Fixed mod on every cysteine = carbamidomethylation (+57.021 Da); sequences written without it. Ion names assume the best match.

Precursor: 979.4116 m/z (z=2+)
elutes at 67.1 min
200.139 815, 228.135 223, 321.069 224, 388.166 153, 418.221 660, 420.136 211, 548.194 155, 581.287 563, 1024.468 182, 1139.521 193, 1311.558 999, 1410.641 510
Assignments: 418.221 y3 | 581.287 y4 | 1024.468 y8 | 1139.521 y9 | 1311.558 y11 | 1410.641 y12 | 228.135 b2 | 388.166 b3 | 548.194 b4 | 200.139 a2 | 321.069 internal-CC | 420.136 internal-CCV
Proposed sequence: NICCVGDDDQSIYGWR, near certain
Bond coverage: 8 of 15
Species: Paracoccus denitrificans
Measured neutral mass: 1956.809 Da
Stretches of unproven order: N1-I2, G6-D7, D9-I12, G14-R16

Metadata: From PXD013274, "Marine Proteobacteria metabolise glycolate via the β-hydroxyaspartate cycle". The sample analysed here came from Paracoccus denitrificans PD1222. Sample conditions: strain: PD1222; material: cells; time: mid-exponential phase; extract: SDS lysate, tryptic peptides (SP3). Digestion: trypsin. Spectra from Q Exactive.